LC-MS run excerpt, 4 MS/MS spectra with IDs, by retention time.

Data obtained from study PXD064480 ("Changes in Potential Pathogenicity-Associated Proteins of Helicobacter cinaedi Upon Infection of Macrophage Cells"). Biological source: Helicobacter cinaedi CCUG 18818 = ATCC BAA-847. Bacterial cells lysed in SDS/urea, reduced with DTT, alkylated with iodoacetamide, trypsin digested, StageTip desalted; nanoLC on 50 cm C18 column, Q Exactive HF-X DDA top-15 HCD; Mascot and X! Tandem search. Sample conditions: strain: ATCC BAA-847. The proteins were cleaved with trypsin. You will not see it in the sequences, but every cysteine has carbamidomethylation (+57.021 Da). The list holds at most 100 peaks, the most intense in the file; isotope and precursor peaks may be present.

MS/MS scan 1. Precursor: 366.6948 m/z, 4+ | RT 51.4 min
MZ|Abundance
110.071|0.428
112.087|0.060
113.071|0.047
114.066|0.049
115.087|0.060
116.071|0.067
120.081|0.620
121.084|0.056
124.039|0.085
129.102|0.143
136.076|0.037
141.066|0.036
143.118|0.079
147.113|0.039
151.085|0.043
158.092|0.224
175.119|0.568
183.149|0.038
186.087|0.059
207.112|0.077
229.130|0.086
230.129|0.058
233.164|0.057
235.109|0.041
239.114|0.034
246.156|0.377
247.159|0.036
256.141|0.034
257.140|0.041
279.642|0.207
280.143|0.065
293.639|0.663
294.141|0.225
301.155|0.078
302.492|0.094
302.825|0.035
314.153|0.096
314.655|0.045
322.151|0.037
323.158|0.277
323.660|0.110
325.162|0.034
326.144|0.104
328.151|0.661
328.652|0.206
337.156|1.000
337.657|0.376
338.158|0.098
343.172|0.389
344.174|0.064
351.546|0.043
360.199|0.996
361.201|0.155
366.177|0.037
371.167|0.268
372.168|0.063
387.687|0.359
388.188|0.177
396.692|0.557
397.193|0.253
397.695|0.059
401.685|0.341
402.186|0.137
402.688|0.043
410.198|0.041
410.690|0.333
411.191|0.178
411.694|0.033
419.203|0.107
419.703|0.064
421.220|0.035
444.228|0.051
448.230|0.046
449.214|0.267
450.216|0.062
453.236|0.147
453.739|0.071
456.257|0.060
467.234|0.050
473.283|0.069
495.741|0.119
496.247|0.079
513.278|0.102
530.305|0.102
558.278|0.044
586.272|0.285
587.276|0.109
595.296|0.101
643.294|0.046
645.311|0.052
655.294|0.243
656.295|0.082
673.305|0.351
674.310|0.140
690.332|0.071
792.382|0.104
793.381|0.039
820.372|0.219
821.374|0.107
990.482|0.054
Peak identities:
110.071  immonium H
112.087  immonium R-NH3
120.081  immonium F
121.084  immonium F+i
136.076  immonium Y
158.092  y1-NH3
175.119  y1
186.087  internal NA
207.112  internal SF-CO
229.130  y2-NH3
235.109  internal SF
246.156  y2
247.159  y2+i
257.140  y5-NH3^2
293.639  b4^2
294.141  b4^2+i
328.151  b5-H2O^2
328.652  b5-H2O^2+i
337.156  b5^2
337.657  b5^2+i
338.158  b5^2+2i
343.172  y3-NH3
344.174  y3-NH3+i
360.199  y3
361.201  y3+i
372.168  internal HSF
401.685  b6-H2O^2
402.186  b6-H2O^2+i
402.688  b6-H2O^2+2i
410.690  b6^2
411.191  b6^2+i
411.694  b6^2+2i
421.220  a3
449.214  b3
450.216  b3+i
456.257  y4-NH3
467.234  b7^2
473.283  y4
495.741  b8^2
496.247  b8^2+i
513.278  y5-NH3
530.305  y5
558.278  a4
586.272  b4
587.276  b4+i
645.311  y11-NH3^2
655.294  b5-H2O
656.295  b5-H2O+i
673.305  b5
674.310  b5+i
792.382  a6
793.381  a6+i
820.372  b6
821.374  b6+i
990.482  b8
Putative IDs: {"RYEHSFIGLNAR at M+1": 0.99}
Monoisotopic mass: 1461.7477 Da

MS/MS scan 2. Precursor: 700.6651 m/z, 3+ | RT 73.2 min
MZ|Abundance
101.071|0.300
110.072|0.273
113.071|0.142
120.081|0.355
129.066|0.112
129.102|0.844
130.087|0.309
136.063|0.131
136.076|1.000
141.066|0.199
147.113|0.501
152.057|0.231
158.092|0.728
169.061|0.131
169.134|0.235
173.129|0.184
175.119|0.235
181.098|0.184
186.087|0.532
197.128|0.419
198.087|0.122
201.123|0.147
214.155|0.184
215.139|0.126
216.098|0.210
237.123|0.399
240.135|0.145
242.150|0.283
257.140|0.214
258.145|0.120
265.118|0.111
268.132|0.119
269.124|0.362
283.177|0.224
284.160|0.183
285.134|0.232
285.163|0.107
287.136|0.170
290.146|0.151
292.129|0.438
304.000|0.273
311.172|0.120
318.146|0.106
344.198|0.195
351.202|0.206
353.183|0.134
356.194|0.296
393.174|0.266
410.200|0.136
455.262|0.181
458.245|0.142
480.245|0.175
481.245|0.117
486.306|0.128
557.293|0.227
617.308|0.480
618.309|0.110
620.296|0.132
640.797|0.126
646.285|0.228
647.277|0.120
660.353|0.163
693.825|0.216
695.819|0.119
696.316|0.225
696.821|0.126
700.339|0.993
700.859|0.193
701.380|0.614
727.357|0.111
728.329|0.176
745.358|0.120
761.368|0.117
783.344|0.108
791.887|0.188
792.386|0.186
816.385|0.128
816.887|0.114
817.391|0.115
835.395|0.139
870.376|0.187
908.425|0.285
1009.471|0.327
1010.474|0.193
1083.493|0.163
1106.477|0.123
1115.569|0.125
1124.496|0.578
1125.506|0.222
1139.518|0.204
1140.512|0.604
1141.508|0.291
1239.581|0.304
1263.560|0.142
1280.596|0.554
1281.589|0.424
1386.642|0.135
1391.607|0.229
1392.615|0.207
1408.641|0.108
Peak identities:
101.071  immonium Q
110.072  immonium H
120.081  immonium F
129.102  y1-H2O
130.087  y1-NH3
136.076  immonium Y
147.113  y1
158.092  a2
169.061  b2-NH3
186.087  b2
214.155  internal QI-CO
237.123  internal TY-CO
242.150  internal QI
265.118  internal TY
269.124  b3-H2O
287.136  b3
292.129  internal YQ
351.202  y3
393.174  internal TYQ
480.245  y4
481.245  y4+i
617.308  y5
618.309  y5+i
640.797  y11^2
695.819  y12-H2O^2
696.316  y12-NH3^2
696.821  y12-NH3^2+i
727.357  y6-H2O
728.329  y6-NH3
745.358  y6
761.368  y13^2
816.385  y14-H2O^2
816.887  y14-H2O^2+i
817.391  y14-H2O^2+2i
908.425  y7
1009.471  y8
1010.474  y8+i
1106.477  y9-H2O
1124.496  y9
1125.506  y9+i
1263.560  y11-NH3
1280.596  y11
1281.589  y11+i
1391.607  y12-NH3
1392.615  y12-NH3+i
1408.641  y12
Putative IDs: {"NATYQIQGVDTYQHEGFK at M+1": 0.98}
Monoisotopic mass: 2097.9756 Da

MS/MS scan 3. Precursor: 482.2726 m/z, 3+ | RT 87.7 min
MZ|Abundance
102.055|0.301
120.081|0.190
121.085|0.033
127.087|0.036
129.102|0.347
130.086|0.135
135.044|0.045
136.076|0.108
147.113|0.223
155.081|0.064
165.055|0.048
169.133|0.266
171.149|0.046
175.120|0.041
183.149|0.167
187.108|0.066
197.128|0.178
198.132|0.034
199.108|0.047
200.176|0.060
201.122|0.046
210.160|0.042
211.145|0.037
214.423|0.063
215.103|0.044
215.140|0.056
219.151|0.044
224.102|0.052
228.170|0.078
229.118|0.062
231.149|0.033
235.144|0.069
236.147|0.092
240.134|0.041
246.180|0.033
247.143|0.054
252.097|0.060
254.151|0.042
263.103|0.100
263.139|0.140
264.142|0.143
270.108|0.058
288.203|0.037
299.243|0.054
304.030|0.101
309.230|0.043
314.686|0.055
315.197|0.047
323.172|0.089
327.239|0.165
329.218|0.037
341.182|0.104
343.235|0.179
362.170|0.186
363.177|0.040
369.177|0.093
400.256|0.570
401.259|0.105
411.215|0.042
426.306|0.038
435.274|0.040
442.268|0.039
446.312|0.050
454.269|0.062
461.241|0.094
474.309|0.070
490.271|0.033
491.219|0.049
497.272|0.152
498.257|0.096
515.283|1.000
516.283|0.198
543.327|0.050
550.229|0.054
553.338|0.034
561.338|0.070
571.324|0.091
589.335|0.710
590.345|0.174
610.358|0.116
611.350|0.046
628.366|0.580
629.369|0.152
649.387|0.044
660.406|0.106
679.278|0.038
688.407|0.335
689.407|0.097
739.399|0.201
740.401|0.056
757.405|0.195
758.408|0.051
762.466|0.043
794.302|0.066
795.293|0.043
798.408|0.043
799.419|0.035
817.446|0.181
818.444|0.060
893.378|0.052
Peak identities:
102.055  immonium E
120.081  immonium F
121.085  immonium F+i
127.087  internal GP-CO
129.102  y1-H2O
130.086  y1-NH3
147.113  y1
155.081  internal GP
169.133  internal PV-CO
187.108  internal DV-CO
197.128  internal PV
198.132  internal PV+i
200.176  a2
201.122  internal VE-CO
210.160  b2-H2O
211.145  b2-NH3
215.103  internal DV
219.151  internal VF-CO
228.170  b2
229.118  internal VE
246.180  y2
247.143  internal VF
254.151  internal GPV
263.103  internal FD
270.108  internal N(deam)GP
299.243  a3
309.230  b3-H2O
314.686  y6^2
327.239  b3
343.235  y3
362.170  internal VFD
363.177  internal VFD+i
369.177  internal N(deam)GPV
400.256  y4
401.259  y4+i
446.312  a4
461.241  internal VVFD
474.309  b4
498.257  y5-NH3
515.283  y5
516.283  y5+i
561.338  a5
571.324  b5-H2O
589.335  b5
628.366  y6
629.369  y6+i
660.406  a6
688.407  b6
689.407  b6+i
739.399  y7-H2O
740.401  y7-H2O+i
757.405  y7
758.408  y7+i
817.446  b7
818.444  b7+i
Putative IDs: {"KVVFDVELN(deam)GPVK": 0.99}
Monoisotopic mass: 1443.7973 Da

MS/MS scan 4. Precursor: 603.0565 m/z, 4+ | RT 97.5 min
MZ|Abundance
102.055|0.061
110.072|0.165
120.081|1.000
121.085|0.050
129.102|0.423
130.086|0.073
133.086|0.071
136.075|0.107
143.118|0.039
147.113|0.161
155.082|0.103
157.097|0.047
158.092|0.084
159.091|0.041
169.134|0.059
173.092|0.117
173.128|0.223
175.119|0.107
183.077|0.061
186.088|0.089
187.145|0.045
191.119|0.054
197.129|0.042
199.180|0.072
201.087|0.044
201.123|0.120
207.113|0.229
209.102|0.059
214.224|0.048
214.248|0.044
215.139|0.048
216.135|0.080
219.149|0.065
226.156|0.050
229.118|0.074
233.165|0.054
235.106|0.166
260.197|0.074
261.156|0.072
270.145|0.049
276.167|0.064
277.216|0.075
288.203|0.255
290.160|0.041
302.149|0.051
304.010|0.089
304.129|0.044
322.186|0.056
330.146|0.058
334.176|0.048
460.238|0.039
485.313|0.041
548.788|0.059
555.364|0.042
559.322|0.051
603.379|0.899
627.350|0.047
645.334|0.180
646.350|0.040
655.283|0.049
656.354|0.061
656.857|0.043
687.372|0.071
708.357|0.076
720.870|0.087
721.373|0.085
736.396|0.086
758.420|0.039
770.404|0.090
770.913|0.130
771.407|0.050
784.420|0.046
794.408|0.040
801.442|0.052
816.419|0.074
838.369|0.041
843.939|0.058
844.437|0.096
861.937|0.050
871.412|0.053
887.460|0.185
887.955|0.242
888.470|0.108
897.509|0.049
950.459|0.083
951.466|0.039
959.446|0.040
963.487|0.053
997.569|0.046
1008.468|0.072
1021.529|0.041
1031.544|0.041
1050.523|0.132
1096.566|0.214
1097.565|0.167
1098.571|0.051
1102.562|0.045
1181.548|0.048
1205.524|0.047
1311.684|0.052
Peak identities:
102.055  a1
120.081  immonium F
121.085  immonium F+i
129.102  y1-H2O
130.086  y1-NH3
136.075  immonium Y
147.113  y1
173.092  a2
183.077  b2-H2O
201.087  b2
260.197  y2
330.146  b3-H2O
334.176  internal SFV
548.788  y9^2
627.350  y5
656.354  y11^2
656.857  y11^2+i
720.870  y12^2
721.373  y12^2+i
770.404  y13^2
843.939  y14^2
844.437  y14^2+i
871.412  y7
887.460  y15^2
887.955  y15^2+i
950.459  b9-H2O
951.466  b9-H2O+i
1096.566  y9
1097.565  y9+i
1098.571  y9+2i
1311.684  y11
Putative IDs: {"EAFSSISFVESKPKDEYGFIK at M+1": 0.99}
Monoisotopic mass: 2407.1947 Da